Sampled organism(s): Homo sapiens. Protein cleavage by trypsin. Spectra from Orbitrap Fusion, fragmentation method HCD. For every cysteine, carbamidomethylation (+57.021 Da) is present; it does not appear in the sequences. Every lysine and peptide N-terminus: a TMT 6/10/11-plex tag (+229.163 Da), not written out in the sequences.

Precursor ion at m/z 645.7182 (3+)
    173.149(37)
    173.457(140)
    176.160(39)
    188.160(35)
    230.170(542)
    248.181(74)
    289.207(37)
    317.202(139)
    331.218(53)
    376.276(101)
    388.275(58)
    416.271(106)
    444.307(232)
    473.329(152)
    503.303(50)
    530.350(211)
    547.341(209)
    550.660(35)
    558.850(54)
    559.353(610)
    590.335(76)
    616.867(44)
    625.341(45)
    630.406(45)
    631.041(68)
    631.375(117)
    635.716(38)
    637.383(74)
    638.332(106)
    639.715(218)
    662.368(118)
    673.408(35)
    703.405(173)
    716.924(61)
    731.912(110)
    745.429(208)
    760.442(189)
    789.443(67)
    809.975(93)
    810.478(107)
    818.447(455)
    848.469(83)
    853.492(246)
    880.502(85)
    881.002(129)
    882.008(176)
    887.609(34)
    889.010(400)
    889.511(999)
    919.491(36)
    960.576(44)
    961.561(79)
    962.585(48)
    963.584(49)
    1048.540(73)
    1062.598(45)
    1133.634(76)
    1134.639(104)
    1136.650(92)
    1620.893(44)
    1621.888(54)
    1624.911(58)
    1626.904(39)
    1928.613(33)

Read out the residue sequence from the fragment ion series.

In neutral form, the 3+ precursor at m/z 645.7182 has a mass of 1934.133 Da.

The y ions, taken from the C-terminus, build up from water plus a proton (19.018):
y1 376.276: +357.258 = K(+229.16)
y2 473.329: +97.053 = P
y3 530.350: +57.021 = G
y4 887.609: +357.259 = K(+229.16)
Delta (MH+ - last y): 1047.53 = a gap, left open

Starting from a proton (1.007), the b series reads from the N-terminus:
b1 317.202: +316.195 = S with the terminal +229.16
b2 416.271: +99.069 = V
b3 503.303: +87.032 = S
b4 590.335: +87.032 = S
b6 818.447: +228.112 = possibly D + L/I, or E + V, or M + P (order not shown)
b7 919.491: +101.044 = T
b8 1048.540: +129.049 = E

Result: SVSS<gap 228.112>TEKGPK, incomplete where a mass is shown.

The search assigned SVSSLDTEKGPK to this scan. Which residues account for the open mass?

- LD: calculated 228.111, observed 228.112
Its calculated mass is 1934.129 Da, and the precursor gives 1934.133.

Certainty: 99%
Peak assignments: 376.28 = y1, 473.33 = y2, 530.35 = y3, 887.61 = y4, 444.31 = y4(2+), 559.35 = y6(2+), 616.87 = y7(2+), 673.41 = y8(2+), 716.92 = y9(2+), 760.44 = y10(2+), 809.98 = y11(2+), 317.20 = b1, 416.27 = b2, 503.30 = b3, 590.34 = b4, 818.45 = b6, 919.49 = b7, 1048.54 = b8, 731.91 = b10(2+), 289.21 = a1, 388.28 = a2, 639.72 = precursor-H2O(3+), 230.17 = intact tag, 810.48 = y11(2+) M+1